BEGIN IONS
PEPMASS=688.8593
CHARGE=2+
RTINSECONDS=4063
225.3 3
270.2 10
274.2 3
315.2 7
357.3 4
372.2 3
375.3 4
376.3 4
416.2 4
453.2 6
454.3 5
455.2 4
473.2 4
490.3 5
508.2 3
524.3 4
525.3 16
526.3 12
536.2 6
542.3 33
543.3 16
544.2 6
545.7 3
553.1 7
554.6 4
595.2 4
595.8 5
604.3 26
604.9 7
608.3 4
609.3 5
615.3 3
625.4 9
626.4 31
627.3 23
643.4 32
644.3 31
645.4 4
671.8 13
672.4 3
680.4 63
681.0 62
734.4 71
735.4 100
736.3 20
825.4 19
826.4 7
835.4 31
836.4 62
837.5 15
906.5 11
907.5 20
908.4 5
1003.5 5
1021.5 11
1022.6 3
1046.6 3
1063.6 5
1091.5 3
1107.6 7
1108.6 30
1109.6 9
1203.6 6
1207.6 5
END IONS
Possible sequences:
1. AVVSNATPFDTVR	confident
Precursor mass error: -4.0 ppm; Bond coverage: 7 of 12; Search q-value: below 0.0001; Source protein: Prolycopene isomerase (crtISO, A0A2D2AH26); Position in protein: 390-402; Organism: Prymnesium parvum; Order not fixed by the main ion series: A1-V3, S4-N5, P8-F9, V12-R13
Annotation: 274.2 y2 +VR, 375.3 y3 +T, 490.3 y4 +D, 734.4 y6 +PF, 835.4 y7 +T, 906.5 y8 +A, 1107.6 y10 +SN, 270.2 b3 +AVV, 542.3 b6 +SNA, 643.4 b7 +T, 473.2 y4-NH3, 1003.5 y9-NH3, 453.2 b5-H2O, 524.3 b6-H2O, 525.3 b6-NH3, 625.4 b7-H2O, 626.4 b7-NH3, 543.3 b6 13C

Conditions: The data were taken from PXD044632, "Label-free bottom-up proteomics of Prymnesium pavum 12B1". The biological source of the sample is Prymnesium parvum. Proteins were cut into peptides with trypsin. Tandem mass spectra were obtained on Orbitrap Fusion by means of CID fragmentation. Fragment m/z values are accurate only to about 0.5.